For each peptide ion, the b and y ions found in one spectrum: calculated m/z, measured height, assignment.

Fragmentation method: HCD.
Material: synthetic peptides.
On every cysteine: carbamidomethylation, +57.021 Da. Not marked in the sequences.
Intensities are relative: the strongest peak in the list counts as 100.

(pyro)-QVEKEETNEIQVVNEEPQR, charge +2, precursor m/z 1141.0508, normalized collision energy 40
175.119, 62.0% y1
400.230, 100.0% y3
529.273, 26.0% y4
597.288, 45.0% b5
658.315, 15.0% y5
726.330, 18.0% b6
772.358, 39.0% y6
871.427, 39.0% y7
970.495, 41.0% y8
971.479, 18.0% y16 2+
1098.554, 70.0% y9
1211.638, 34.0% y10
1340.680, 30.0% y11
1454.723, 21.0% y12
1555.771, 18.0% y13

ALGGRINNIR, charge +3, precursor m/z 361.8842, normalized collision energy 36
175.119, 64.0% y1
185.128, 8.0% b2
288.203, 11.0% y2
402.246, 13.0% y3
421.751, 6.0% y7 2+
450.262, 100.0% y8 2+
506.804, 15.0% y9 2+
516.289, 51.0% y4
629.373, 42.0% y5

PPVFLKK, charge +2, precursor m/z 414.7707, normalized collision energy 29
147.113, 56.0% y1
195.113, 8.0% b2
275.208, 22.0% y2
294.181, 17.0% b3
366.244, 53.0% y6 2+
388.292, 12.0% y3
441.250, 32.0% b4
535.360, 28.0% y4
554.334, 20.0% b5
634.429, 18.0% y5
682.429, 27.0% b6
731.481, 100.0% y6

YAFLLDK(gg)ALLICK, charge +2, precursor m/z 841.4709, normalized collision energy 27
147.113, 20.0% y1
235.108, 36.0% b2
307.143, 92.0% y2
382.176, 74.0% b3
420.228, 55.0% y3
495.260, 27.0% b4
533.312, 48.0% y4
594.344, 16.0% y9 2+
608.344, 20.0% b5
646.396, 26.0% y5
650.886, 24.0% y10 2+
717.433, 27.0% y6
724.421, 55.0% y11 2+
959.571, 35.0% y7
965.509, 18.0% b7
1036.546, 25.0% b8
1074.598, 100.0% y8
1149.630, 34.0% b9
1187.682, 97.0% y9
1262.714, 34.0% b10
1300.766, 25.0% y10
1375.798, 35.0% b11

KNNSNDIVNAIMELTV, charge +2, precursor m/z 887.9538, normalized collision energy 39
118.086, 18.0% y1
219.134, 67.0% y2
443.225, 20.0% b8 2+
444.220, 6.0% b4
500.246, 25.0% b9 2+
535.765, 100.0% b10 2+
673.290, 53.0% b6
786.374, 61.0% b7
885.442, 47.0% b8
999.485, 29.0% b9
1070.522, 65.0% b10
1183.607, 22.0% b11

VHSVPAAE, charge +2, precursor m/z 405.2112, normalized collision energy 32
148.060, 100.0% y1
219.098, 28.0% y2
237.135, 47.0% b2
260.648, 4.0% b5 2+
296.166, 2.0% b6 2+
324.167, 38.0% b3
423.235, 37.0% b4
520.288, 5.0% b5
591.325, 20.0% b6

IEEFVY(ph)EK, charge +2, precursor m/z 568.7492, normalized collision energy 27
147.113, 3.0% y1
243.134, 88.0% b2
276.155, 5.0% y2
309.630, 1.0% y4 2+
372.177, 21.0% b3
383.165, 4.0% y5 2+
447.686, 1.0% y6 2+
512.207, 2.0% y7 2+
519.185, 42.0% y3
519.245, 4.0% b4
618.253, 36.0% y4
765.322, 60.0% y5
861.343, 1.0% b6
894.365, 100.0% y6
1023.407, 41.0% y7